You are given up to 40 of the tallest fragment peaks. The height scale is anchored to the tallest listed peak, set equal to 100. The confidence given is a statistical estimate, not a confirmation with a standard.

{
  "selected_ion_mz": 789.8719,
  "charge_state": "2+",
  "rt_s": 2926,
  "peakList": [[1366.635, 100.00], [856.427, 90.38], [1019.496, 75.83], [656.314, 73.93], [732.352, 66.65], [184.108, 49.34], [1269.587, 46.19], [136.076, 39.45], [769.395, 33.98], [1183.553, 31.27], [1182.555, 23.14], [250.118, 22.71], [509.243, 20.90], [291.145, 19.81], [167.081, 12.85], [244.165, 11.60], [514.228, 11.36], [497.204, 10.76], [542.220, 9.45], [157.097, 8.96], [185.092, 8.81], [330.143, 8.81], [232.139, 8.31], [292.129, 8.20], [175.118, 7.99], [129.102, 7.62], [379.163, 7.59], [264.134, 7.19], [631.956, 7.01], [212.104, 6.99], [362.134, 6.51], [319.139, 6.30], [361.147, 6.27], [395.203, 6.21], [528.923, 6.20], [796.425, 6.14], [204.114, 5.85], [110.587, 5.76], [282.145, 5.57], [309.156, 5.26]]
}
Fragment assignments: 175.118 = y1 +R, 232.139 = y2 +G, 395.203 = y3 +Y, 509.243 = y4 +N, 656.314 = y5 +F, 769.395 = y6 +I, 856.427 = y7 +S, 1019.496 = y8 +Y, 1182.555 = y9 +Y, 1269.587 = y10 +S, 1366.635 = y11 +P, 732.352 = y12 2+ +P, 212.104 = b2 +NP, 309.156 = b3 +P, 1183.553 = b10, 291.145 = b3-H2O, 292.129 = b3-NH3, 379.163 = b4-NH3, 542.220 = b5-NH3, 184.108 = a2, 157.097 = internal PS-CO, 167.081 = internal PS-H2O, 185.092 = internal PS, 264.134 = internal PPS-H2O, 282.145 = internal PPS, 136.076 = imm Y
Shortlist: {"NPPSYYSIFNYGR as its M+1 isotope": "good"}
Formula: C74H100N18O21; Theoretical neutral mass: 1576.7310 Da; Source protein: Transmembrane protein 171 (TMEM171, Q8WVE6); Location: 250-262; Protein's organism: Homo sapiens; Stretches of unproven order: none

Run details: The sample comes from Homo sapiens. Fragmented by HCD.